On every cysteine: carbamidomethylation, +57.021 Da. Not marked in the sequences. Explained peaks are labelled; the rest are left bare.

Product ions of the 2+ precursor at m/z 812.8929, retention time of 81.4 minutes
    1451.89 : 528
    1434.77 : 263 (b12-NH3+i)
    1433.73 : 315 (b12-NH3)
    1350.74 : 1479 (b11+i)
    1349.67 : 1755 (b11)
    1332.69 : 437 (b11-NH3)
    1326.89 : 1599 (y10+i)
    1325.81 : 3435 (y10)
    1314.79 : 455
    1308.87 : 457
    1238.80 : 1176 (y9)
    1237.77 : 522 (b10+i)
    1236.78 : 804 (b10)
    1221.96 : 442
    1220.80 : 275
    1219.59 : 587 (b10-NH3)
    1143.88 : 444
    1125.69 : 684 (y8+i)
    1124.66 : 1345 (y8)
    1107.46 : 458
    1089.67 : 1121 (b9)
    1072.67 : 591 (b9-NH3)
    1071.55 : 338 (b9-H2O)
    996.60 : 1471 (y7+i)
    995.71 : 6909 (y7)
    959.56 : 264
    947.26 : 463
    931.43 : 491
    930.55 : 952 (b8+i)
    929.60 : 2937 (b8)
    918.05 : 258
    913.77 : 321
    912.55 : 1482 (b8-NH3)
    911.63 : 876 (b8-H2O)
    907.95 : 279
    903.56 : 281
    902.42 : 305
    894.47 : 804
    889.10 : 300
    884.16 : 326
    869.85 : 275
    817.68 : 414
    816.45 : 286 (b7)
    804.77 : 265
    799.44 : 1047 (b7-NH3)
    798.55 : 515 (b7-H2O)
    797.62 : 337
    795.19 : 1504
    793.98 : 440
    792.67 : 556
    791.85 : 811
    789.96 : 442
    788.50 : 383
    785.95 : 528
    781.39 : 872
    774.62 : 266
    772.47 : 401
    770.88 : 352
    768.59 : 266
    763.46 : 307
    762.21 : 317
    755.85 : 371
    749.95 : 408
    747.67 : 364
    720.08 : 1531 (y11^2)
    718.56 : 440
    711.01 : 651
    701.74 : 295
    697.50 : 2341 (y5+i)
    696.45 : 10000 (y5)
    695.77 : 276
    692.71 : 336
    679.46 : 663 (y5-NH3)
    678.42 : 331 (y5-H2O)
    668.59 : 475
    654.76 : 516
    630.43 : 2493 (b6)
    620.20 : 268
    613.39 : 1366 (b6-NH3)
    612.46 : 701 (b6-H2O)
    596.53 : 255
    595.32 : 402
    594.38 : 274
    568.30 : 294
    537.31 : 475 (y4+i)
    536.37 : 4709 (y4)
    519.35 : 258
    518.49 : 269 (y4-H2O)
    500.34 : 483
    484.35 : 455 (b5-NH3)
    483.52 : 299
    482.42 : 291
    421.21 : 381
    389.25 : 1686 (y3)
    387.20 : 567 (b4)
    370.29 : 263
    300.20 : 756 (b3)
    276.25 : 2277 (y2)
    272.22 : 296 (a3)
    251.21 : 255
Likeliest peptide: DAISNEWLCFLTR (99%)
Modifications: only the fixed ones; Chemical formula: C72H109N19O22S; Theoretical neutral mass: 1623.7715 Da; Explained intensity: 73%; Cleavages seen: 10 of 12; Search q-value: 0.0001; Protein match: Uncharacterized protein (Tb06.3A7.1270, Q585A3); Position in protein: 158-170; Species: Trypanosoma brucei

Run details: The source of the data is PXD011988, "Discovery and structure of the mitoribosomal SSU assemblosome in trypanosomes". Origin (species): Trypanosoma brucei brucei TREU927. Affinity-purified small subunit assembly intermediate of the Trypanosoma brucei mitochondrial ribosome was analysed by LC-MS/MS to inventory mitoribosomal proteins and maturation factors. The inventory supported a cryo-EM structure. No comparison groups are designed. Sample details: strain: TREU927; material: affinity-purified mitoribosomal small subunit assembly intermediate. Protease for the digest: trypsin. Measured on LTQ Orbitrap Elite. MS2 resolution: low (0.5 m/z tolerance).